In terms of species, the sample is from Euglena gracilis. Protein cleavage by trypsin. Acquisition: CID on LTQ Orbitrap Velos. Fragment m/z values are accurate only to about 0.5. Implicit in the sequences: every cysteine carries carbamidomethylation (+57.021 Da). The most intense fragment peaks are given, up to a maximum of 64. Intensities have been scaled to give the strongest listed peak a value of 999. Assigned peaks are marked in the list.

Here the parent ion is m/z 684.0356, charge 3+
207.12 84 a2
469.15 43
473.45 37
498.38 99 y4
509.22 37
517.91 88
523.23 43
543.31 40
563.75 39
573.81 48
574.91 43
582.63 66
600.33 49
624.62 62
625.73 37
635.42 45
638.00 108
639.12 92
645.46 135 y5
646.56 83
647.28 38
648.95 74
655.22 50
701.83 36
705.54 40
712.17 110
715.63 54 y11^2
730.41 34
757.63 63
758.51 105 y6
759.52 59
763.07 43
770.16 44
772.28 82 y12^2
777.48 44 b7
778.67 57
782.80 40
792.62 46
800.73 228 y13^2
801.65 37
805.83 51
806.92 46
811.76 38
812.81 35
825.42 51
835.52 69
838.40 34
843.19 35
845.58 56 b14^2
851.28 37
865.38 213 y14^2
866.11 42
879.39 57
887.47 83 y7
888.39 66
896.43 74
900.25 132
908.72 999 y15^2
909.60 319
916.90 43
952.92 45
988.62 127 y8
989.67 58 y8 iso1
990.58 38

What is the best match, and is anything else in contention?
{"SFSEGLRWVTEIFHTLK": 0.99}

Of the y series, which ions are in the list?
y4, y5, y6, y7, y8, y11, y12, y13, y14 and y15.

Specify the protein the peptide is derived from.
phosphopyruvate hydratase (eno29, Q9LEK6), residues 231 to 247.